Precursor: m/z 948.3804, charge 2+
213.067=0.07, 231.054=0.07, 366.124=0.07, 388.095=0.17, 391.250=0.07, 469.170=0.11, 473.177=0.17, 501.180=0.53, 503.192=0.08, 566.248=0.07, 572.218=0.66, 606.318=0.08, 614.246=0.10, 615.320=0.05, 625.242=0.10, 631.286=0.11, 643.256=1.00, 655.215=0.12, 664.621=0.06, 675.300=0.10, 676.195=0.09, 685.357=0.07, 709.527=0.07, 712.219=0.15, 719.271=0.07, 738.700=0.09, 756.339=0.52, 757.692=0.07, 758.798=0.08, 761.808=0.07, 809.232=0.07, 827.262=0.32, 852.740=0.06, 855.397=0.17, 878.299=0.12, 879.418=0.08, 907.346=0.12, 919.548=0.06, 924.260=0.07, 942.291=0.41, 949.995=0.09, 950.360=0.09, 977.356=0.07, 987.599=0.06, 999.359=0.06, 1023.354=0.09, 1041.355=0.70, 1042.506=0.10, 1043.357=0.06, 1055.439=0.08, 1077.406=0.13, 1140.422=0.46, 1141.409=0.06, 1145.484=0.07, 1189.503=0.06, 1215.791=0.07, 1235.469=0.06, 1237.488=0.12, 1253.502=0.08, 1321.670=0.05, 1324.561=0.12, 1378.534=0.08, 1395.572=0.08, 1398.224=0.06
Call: TSEDNM[Oxidation]TDMVTHMPDR
P(correct): 35%
Other possibilities: TSEDNMTDM[Oxidation]VTHMPDR [20%]; none of these [45%]
The doubt is over which residue is modified.
Neutral mass: 1894.746 Da
Peaks accounted for under the best match: 756.339 (y6); 977.356 (b9-CH4SO); 1023.354 (b9-H2O); 1041.355 (b9); 1140.422 (b10); 1378.534 (b12)

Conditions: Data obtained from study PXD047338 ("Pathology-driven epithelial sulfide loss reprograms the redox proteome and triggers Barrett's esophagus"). Sample organism: Homo sapiens. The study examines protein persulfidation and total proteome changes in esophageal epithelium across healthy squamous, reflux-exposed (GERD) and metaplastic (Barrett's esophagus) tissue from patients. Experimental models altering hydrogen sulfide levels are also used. Recorded for this sample: material: esophageal biopsy. The sample was digested using trypsin. The mass spectrometer used for acquisition was timsTOF Pro 2.